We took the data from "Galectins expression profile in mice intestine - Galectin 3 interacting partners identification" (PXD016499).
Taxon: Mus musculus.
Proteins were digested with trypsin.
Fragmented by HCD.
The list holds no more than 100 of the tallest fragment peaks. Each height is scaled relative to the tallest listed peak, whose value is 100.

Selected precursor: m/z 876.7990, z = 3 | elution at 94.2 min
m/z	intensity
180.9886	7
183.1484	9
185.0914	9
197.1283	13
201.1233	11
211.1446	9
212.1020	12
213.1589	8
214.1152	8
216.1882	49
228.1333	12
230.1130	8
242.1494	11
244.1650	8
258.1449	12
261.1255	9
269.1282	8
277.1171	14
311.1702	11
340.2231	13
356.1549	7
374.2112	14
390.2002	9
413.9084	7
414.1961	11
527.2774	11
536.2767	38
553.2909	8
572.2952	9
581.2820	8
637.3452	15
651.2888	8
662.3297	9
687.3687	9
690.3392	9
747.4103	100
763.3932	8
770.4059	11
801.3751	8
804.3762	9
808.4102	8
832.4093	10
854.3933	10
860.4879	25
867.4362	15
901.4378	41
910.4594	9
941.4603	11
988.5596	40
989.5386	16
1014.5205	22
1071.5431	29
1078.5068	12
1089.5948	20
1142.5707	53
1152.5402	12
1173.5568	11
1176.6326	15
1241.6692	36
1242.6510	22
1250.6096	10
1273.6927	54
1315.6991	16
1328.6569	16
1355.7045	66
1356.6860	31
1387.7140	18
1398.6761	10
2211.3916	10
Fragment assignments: 747.41: y6 | 374.21: y6(2+) | 860.49: y7 | 988.56: y9 | 1089.59: y10 | 1176.63: y11 | 1273.69: y12 | 637.35: y12(2+) | 1387.71: y13 | 770.41: b6 | 901.44: b7 | 1014.52: b8 | 1071.54: b9 | 536.28: b9(2+) | 1142.57: b10 | 1241.67: b11 | 1355.70: b12 | 527.28: b9-H2O(2+) | 183.15: internal LP-CO | 185.09: internal PS | 201.12: internal SL | 211.14: internal LP | 212.10: internal NP | 214.12: internal VN | 228.13: internal GAV | 230.11: internal TGA | 242.15: internal LGA | 311.17: internal VNP | 414.20: internal PSTGA
Candidates:
- [Acetyl]-IREESLMLGAVNPSTGALPFQSLR [less likely, 30%]
- something else [more likely than not, 70%]
Observed mass: 2627.375 Da